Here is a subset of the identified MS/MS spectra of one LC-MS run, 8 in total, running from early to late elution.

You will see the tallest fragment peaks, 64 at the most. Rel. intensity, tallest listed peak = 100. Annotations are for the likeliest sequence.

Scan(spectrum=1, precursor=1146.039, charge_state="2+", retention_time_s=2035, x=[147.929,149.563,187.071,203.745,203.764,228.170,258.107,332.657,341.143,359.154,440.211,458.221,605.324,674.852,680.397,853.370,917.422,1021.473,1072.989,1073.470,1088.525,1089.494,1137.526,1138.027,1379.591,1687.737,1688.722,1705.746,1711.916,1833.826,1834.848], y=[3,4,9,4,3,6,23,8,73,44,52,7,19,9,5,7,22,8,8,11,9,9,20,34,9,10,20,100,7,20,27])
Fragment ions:
605.324  y5
1021.473  y9
1705.746  y15
853.370  y15^2+
1833.826  y16 +K
917.422  y16^2+
1088.525  y20^2+
187.071  b2 +DA
258.107  b3 +A
359.154  b4 +T
458.221  b5 +V
1072.989  b20^2+
1687.737  y15-18
1688.722  y15-17
341.143  b4-18
440.211  b5-18
1137.526  parent-17^2+
228.170  int VK
1138.027  parent-17^2+ isotope
First choice: DAATVKPTENNEEESASKQDK 90%
Mods: none
Explained intensity: 83%

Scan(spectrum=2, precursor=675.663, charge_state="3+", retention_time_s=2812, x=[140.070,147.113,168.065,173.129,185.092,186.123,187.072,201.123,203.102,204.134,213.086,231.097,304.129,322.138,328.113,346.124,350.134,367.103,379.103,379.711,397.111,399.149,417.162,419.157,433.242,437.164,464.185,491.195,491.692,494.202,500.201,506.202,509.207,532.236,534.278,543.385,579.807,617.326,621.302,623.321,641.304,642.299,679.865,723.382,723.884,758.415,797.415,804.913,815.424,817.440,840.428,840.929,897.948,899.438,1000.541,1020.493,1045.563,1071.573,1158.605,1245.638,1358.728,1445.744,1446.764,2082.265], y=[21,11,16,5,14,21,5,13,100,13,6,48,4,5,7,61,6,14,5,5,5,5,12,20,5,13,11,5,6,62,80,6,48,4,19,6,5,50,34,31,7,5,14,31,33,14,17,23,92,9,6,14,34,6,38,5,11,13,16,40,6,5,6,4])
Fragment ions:
147.113  y1 +K
204.134  y2 +G
433.242  y4 +TQ
617.326  y6 +PS
815.424  y8 +PT
1000.541  y10 +GK
1071.573  y11 +A
1158.605  y12 +S
579.807  y12^2+
1245.638  y13 +S
623.321  y13^2+
1358.728  y14 +I
679.865  y14^2+
1445.744  y15 +S
723.382  y15^2+
804.913  y16^2+ +Y
840.428  y17^2+ +A
897.948  y18^2+ +D
231.097  b2 +TE
346.124  b3 +D
417.162  b4 +A
186.123  y2-18
797.415  y8-18
213.086  b2-18
328.113  b3-18
399.149  b4-18
203.102  a2
173.129  int SI-28
185.092  int PS
187.072  int DA
201.123  int SI
304.129  int AYS-18
322.138  int AYS
350.134  int DAY
437.164  int DAYS
723.884  y15^2+ isotope
First choice: TEDAYSISSAGKPTPSTQGK 99%
Mods: none
Explained intensity: 64%
Protein: Coiled coil domain containing 88A (Ccdc88a, A0ABK0LW68)
Protein's organism: Rattus norvegicus

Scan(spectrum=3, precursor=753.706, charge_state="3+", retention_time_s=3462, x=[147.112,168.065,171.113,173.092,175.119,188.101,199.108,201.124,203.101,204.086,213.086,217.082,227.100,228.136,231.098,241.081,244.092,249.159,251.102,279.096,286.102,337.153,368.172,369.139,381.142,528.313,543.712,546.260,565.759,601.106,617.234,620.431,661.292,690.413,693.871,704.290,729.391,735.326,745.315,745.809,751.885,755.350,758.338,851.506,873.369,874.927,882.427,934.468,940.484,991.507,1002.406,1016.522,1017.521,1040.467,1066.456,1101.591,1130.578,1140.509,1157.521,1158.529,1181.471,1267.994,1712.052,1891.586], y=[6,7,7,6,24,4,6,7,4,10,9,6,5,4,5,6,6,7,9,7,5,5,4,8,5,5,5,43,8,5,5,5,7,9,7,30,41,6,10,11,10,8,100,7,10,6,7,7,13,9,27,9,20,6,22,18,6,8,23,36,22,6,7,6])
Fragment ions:
175.119  y1 +R
546.260  y5
661.292  y6 +D
758.338  y7 +P
873.369  y8 +D
1002.406  y9 +E
565.759  y10^2+ +K
934.468  y17^2+
279.096  b2 +YD
1016.522  b9
693.871  b12^2+ +IKE
882.427  y16-17^2+
251.102  a2
First choice: YDLSGRPLNIKEDPDGENAR 99%
Mods: none
Explained intensity: 35%

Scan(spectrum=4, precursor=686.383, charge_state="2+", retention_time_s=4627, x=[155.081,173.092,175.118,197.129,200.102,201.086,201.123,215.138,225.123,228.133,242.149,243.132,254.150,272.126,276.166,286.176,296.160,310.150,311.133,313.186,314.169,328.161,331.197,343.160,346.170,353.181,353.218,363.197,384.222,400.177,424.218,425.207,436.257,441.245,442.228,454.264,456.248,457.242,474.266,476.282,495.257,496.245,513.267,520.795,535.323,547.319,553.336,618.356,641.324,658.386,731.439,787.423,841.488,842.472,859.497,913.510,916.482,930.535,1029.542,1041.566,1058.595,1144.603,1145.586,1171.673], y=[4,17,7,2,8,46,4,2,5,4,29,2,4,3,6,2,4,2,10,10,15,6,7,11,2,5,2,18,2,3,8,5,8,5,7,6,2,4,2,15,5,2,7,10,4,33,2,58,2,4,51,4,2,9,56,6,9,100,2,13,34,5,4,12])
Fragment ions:
175.118  y1 +R
276.166  y2 +T
363.197  y3 +S
476.282  y4 +L
547.319  y5 +A
618.356  y6 +A
731.439  y7 +L
859.497  y8 +Q
930.535  y9 +A
1058.595  y10 +Q
1171.673  y11 +L
201.086  b2 +AE
314.169  b3 +L
442.228  b4 +Q
513.267  b5 +A
641.324  b6 +Q
346.170  y3-17
841.488  y8-18
842.472  y8-17
913.510  y9-17
1041.566  y10-17
520.795  y10-18^2+
296.160  b3-18
424.218  b4-18
495.257  b5-18
173.092  a2
286.176  a3
200.102  int QA
201.123  int LS
215.138  int EL-28
225.123  int EL-18
242.149  int LQ
243.132  int EL
313.186  int LQA
328.161  int QAQ
384.222  int AQLA
441.245  int LQAQ
First choice: AELQAQLAALSTR 99%
Mods: none
Explained intensity: 84%
Protein: Golgin A3 (Golga3, D3ZLD5)
Protein's organism: Rattus norvegicus

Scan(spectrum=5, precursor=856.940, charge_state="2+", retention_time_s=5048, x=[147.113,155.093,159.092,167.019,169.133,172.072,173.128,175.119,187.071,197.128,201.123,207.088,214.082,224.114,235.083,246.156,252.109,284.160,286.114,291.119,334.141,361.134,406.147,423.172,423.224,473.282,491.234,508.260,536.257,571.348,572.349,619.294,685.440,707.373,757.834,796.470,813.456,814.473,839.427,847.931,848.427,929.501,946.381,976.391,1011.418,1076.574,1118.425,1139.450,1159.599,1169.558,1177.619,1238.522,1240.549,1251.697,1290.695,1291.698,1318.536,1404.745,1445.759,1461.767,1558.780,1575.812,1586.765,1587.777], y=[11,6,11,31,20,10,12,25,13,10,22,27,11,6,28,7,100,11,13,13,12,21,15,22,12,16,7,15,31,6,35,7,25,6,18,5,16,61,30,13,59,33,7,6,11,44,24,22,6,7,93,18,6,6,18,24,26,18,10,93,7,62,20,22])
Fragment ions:
175.119  y1 +R
246.156  y2 +A
473.282  y4 +NI
572.349  y5 +V
685.440  y6 +I
814.473  y7 +E
929.501  y8 +D
1076.574  y9 +F
1177.619  y10 +T
1290.695  y11 +I
1404.745  y12 +N
1461.767  y13 +G
1575.812  y14 +N
252.109  b2 +HN
423.172  b4 +GN
536.257  b5 +I
796.470  y7-18
1159.599  y10-18
1558.780  y14-17
235.083  b2-17
291.119  b3-18
406.147  b4-17
619.294  b6-18
1011.418  b9-17
224.114  a2
508.260  a5
847.931  parent-18^2+
848.427  parent-17^2+
172.072  int NG
286.114  int NGN
1291.698  y11 isotope
First choice: HNGNITFDEIVNIAR 99%
Mods: none
Explained intensity: 65%

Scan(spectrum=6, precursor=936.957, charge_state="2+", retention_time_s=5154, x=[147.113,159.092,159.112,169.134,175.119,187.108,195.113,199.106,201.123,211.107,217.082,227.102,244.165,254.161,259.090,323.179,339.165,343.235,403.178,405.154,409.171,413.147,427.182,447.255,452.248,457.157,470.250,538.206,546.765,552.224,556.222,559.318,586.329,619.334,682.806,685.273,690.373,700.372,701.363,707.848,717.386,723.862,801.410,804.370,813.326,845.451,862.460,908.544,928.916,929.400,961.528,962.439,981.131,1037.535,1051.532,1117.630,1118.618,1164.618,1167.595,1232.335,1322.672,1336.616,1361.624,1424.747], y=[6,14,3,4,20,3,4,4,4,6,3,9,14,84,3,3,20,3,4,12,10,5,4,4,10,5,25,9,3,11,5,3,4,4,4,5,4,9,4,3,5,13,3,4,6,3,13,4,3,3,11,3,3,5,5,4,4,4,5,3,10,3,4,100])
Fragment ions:
147.113  y1 +K
447.255  y4 +SNV
619.334  y6 +TA
690.373  y7 +A
862.460  y9 +TA
961.528  y10 +V
1117.630  y12 +GV
559.318  y12^2+
211.107  b2 +(-17.03)-QV
427.182  b4 +DT
556.222  b5 +E
685.273  b6 +E
813.326  b8 +AG
409.171  b4-18
538.206  b5-18
First choice: (-17.03)-QVDTEEAGVVTAATASNVK 90%
Mods: cyclisation to pyroglutamate on the N-terminus
Explained intensity: 16%
Protein: PC4 and SFRS1-interacting protein (Psip1, Q812D1)
Protein's organism: Rattus norvegicus

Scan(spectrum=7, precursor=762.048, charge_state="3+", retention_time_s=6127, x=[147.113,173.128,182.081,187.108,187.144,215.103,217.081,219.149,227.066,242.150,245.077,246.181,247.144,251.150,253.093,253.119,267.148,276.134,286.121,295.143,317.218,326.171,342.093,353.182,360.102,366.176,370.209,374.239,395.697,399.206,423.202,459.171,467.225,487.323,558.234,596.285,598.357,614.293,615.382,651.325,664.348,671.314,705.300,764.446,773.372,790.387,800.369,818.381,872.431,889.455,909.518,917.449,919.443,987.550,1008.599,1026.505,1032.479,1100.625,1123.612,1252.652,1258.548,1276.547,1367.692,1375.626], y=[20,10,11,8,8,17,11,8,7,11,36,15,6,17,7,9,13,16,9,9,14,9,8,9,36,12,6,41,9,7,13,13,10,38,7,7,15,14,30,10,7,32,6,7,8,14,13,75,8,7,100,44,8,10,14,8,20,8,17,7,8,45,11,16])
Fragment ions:
147.113  y1 +K
246.181  y2 +V
317.218  y3 +A
374.239  y4 +G
487.323  y5 +L
615.382  y6 +Q
909.518  y8 +FF
1123.612  y10 +DV
1252.652  y11 +E
1367.692  y12 +D
251.150  b2 +LH
366.176  b3 +D
467.225  b4 +T
614.293  b5 +F
671.314  b6 +G
818.381  b7 +F
917.449  b8 +V
1032.479  b9 +D
1276.547  b11 +ED
1375.626  b12 +V
598.357  y6-17
596.285  b5-18
800.369  b7-18
790.387  a7
889.455  a8
187.108  int VD-28
215.103  int VD
217.081  int DT
219.149  int FV-28
227.066  int DE-18
242.150  int QL
245.077  int DE
247.144  int FV
253.093  int HD
267.148  int FF-28
276.134  int FQ
295.143  int FF
342.093  int DED-18
360.102  int DED
370.209  int QLGA
423.202  int FFQ
459.171  int VDED
First choice: LHDTFGFVDEDVFFQLGAVK 99%
Mods: none
Explained intensity: 82%

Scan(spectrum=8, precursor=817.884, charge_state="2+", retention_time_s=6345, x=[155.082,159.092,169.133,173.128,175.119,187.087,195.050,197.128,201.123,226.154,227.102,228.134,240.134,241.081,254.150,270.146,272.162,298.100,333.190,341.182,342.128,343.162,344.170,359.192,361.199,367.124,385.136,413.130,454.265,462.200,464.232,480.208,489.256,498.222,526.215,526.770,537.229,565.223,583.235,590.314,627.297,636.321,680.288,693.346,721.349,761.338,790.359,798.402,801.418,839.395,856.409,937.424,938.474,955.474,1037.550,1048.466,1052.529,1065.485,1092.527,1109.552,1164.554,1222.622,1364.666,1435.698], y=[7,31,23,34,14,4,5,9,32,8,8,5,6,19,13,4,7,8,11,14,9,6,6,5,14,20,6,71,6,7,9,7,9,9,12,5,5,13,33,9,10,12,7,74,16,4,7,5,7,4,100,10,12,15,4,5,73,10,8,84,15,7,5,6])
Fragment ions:
175.119  y1 +R
361.199  y2 +W
489.256  y3 +Q
636.321  y4 +F
693.346  y5 +G
856.409  y6 +Y
955.474  y7 +V
1052.529  y8 +P
526.770  y8^2+
1109.552  y9 +G
241.081  b2 +(-17.03)-QE
298.100  b3 +G
413.130  b4 +D
526.215  b5 +L
583.235  b6 +G
680.288  b7 +P
344.170  y2-17
1092.527  y9-17
565.223  b6-18
385.136  a4
498.222  a5
155.082  int GP
169.133  int PV-28
197.128  int PV
254.150  int GPV
343.162  int GDLG
159.092  immonium W
First choice: (-17.03)-QEGDLGPVYGFQWR 99%
Mods: cyclisation to pyroglutamate on the N-terminus
Explained intensity: 67%
Protein: Thymidylate synthase (Tyms, P45352)
Protein's organism: Rattus norvegicus

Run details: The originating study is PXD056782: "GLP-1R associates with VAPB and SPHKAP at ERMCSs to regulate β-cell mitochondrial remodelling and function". The sample was taken from Rattus norvegicus. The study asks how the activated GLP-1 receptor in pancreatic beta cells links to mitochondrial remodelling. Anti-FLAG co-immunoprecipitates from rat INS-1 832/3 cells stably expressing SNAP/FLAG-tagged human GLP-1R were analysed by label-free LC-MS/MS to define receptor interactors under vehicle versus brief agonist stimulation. Sample conditions: material: beta cell line (insulinoma cells); extract: anti-FLAG co-immunoprecipitate, on-bead tryptic digest. Proteolysis was carried out with trypsin. Note that the data were acquired on Q Exactive with HCD fragmentation.